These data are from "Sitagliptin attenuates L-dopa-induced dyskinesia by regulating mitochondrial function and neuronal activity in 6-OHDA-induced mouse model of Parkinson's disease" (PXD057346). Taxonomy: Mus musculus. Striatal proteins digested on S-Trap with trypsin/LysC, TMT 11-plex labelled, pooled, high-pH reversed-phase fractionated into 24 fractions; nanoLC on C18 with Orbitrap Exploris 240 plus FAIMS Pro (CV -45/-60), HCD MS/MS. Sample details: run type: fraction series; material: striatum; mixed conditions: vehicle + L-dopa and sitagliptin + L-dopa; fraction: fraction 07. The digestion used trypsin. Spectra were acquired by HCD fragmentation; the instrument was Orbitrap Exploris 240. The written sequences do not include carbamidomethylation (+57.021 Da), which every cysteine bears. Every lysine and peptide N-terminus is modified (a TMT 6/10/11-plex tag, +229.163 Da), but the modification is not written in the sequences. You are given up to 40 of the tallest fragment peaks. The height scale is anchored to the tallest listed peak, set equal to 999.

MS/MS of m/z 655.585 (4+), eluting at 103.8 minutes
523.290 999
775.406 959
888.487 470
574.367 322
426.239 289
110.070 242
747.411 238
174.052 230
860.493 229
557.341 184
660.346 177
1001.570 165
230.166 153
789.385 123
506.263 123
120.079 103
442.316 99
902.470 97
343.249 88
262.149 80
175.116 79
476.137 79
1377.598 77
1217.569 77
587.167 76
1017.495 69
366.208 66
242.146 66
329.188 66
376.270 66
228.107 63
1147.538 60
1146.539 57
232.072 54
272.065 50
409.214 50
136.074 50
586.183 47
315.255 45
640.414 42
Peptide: LVDW[Dioxidation]IILQCAEDIEHPPPGR
Est. probability: 0.90
Share of listed intensity explained: 83%
Cleavages seen: 17 of 19
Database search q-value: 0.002
Order not fixed by the main ion series: L7-Q8, P18-G19
Annotated peaks: 175.116 is y1, 329.188 is y3, 426.239 is y4, 523.290 is y5, 262.149 is y5++, 660.346 is y6, 789.385 is y7, 902.470 is y8, 1017.495 is y9, 1146.539 is y10, 1217.569 is y11, 1377.598 is y12, 343.249 is b1, 442.316 is b2, 557.341 is b3, 775.406 is b4, 888.487 is b5, 1001.570 is b6, 409.214 is y4-NH3, 506.263 is y5-NH3, 315.255 is a1, 747.411 is a4, 860.493 is a5, 232.072 is CA internal, 242.146 is LQ internal, 476.137 is CAED internal, 110.070 is immonium H, 230.166 is tag ion, 1147.538 is y10 13C